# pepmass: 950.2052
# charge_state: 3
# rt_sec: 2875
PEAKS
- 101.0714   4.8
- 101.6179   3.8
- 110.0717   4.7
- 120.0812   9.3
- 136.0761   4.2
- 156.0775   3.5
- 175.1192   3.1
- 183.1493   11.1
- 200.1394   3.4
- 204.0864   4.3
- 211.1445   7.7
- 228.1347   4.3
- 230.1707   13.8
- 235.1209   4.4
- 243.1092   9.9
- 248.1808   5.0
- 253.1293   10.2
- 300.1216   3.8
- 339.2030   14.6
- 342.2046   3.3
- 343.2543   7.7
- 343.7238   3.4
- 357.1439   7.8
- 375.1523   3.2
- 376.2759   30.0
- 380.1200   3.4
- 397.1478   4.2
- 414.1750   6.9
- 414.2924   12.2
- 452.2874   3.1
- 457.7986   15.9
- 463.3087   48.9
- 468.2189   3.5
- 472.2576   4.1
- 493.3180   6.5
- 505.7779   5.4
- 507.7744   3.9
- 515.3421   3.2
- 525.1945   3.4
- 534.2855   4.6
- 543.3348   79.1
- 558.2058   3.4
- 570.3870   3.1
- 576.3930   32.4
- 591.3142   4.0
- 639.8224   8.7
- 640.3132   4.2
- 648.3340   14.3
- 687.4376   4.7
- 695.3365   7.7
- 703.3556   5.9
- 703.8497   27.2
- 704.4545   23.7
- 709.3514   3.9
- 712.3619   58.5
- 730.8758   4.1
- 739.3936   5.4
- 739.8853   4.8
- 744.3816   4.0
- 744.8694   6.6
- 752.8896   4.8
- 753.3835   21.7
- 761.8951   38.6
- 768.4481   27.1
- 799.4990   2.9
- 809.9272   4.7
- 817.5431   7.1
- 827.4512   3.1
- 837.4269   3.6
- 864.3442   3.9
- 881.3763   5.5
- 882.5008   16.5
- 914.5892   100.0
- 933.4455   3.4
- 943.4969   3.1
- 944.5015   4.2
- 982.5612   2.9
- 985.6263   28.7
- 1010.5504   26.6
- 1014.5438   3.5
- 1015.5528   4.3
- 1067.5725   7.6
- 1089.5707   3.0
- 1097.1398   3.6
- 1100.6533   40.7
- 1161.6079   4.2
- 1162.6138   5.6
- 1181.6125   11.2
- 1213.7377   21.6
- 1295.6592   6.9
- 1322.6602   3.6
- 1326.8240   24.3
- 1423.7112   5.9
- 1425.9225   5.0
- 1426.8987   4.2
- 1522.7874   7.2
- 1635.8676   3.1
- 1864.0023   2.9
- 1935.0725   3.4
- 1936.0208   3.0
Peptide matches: {"(tmt)-LAEPQNQGNNQVLLDAPIQLSK(tmt)": "99%"}
Elemental formula: C119[13C]8H212N32[15N]2O39; Theoretical neutral mass: 2847.5860 Da; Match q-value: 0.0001
Peak labels: 101.0714 [Q immonium], 183.1493 [internal-PI-CO], 200.1394 [internal-QV-CO], 211.1445 [internal-PI], 228.1347 [internal-QV], 230.1707 [tag ion], 243.1092 [internal-QN], 339.2030 [internal-PIQ], 342.2046 [internal-LLD], 343.2543 [b1], 343.7238 [y4-H2O++], 376.2759 [y1], 414.1750 [internal-NQGN], 414.2924 [b2], 452.2874 [internal-PIQL], 457.7986 [y6++], 463.3087 [y2], 468.2189 [internal-PQNQ], 493.3180 [y7++], 515.3421 [a3], 543.3348 [b3], 576.3930 [y3], 704.4545 [y4], 768.4481 [b5], 817.5431 [y5], 914.5892 [y6], 985.6263 [y7], 1010.5504 [b7], 1067.5725 [b8], 1100.6533 [y8], 1181.6125 [b9], 1213.7377 [y9], 1295.6592 [b10], 1326.8240 [y10], 1423.7112 [b11], 1522.7874 [b12], 1635.8676 [b13]

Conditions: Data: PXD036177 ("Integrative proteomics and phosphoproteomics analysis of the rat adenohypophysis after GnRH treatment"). Sample organism: Rattus norvegicus. Conditions of this sample: material: adenohypophysis; multiplexed conditions: negative control and GnRH (gonadorelin) treated. Peptides were produced with trypsin as the protease. Fragmentation was carried out by HCD, with Q Exactive HF as the instrument.